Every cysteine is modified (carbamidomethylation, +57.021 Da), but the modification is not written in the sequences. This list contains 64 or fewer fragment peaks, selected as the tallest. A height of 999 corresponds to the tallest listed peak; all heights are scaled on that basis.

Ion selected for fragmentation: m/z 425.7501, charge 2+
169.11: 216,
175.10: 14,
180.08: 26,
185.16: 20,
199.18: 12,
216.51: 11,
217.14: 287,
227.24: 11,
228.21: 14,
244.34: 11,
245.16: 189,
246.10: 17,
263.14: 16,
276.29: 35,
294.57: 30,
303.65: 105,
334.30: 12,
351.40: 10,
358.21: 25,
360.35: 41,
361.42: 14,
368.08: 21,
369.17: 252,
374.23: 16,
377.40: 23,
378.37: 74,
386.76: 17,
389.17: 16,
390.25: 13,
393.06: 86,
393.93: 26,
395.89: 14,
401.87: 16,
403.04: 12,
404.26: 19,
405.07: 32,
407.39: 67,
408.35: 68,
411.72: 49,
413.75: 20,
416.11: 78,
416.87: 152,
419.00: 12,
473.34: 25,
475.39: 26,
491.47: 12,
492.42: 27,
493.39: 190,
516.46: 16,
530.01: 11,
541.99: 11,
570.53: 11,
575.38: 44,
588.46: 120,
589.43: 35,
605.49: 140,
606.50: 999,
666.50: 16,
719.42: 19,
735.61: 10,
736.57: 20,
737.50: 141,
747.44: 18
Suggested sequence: IMLDGK[+8.0142]R[+10.0083]
Match confidence: 0.99
Modifications: a heavy SILAC label on K6 and a heavy SILAC label on R7
Calculated mass: 849.4861 Da
Error: -0.6 ppm
Backbone bonds with an ion: 4 of 6
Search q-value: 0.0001
Measured neutral mass: 849.486 Da
Stretches of unproven order: G5-R7
Labelled peaks:
378.37 → y(3)
493.39 → y(4)
606.50 → y(5)
303.65 → y(5)(2+)
737.50 → y(6)
369.17 → y(6)(2+)
245.16 → b(2)
358.21 → b(3)
473.34 → b(4)
475.39 → y(4)-18
588.46 → y(5)-18
217.14 → a(2)
416.87 → prec-18(2+)

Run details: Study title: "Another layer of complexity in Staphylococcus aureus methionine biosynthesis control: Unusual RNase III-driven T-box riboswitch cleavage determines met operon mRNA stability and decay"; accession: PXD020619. Taxonomy: Staphylococcus aureus subsp. aureus str. Newman. The enzyme used for digestion was trypsin. How were the ions fragmented? By CID. Fragment m/z values are accurate only to about 0.5.